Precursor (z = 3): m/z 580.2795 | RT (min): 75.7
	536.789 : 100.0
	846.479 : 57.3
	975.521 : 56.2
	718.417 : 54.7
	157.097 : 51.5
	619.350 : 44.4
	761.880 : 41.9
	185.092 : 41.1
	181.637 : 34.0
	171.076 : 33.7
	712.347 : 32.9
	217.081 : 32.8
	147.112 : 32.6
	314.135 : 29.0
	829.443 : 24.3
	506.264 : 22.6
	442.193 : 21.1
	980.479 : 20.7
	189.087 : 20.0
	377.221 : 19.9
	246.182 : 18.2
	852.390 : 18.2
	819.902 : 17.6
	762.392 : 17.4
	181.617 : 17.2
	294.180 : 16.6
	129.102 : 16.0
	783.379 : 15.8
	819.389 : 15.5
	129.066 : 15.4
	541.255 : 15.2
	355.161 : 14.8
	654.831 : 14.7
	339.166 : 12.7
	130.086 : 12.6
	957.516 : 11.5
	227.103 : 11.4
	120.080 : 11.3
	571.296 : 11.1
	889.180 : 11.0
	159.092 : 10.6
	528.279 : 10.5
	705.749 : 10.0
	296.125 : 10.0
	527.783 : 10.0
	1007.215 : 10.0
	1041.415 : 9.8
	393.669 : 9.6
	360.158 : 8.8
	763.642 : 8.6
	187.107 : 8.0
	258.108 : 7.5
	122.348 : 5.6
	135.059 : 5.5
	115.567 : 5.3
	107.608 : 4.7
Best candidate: TDVDSQLKEENWFK (99%)
Formula: C77H115N19O27
Monoisotopic mass: 1737.8210 Da
Interpreted peaks:
mz,ion
761.880,y12++
712.347,y11++
217.081,b2
147.112,y1
980.479,y7
189.087,a2
852.390,y6
294.180,y2
129.102,y1-H2O
819.389,y13++
654.831,y10++
130.086,y1-NH3
120.080,immonium F
159.092,immonium W

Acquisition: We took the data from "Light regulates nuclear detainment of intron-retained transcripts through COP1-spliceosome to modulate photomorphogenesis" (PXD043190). Sample species: Arabidopsis thaliana. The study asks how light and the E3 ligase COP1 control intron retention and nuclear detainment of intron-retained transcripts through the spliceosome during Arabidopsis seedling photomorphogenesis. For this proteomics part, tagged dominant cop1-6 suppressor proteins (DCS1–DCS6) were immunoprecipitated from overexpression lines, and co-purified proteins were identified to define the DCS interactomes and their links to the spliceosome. Sample conditions: genotype: DCS1 overexpression (YFP tag); treatment: immunoprecipitation bait DCS1 (YFP tag). The protein sample was treated with trypsin for digestion. Acquisition: HCD on Orbitrap Fusion.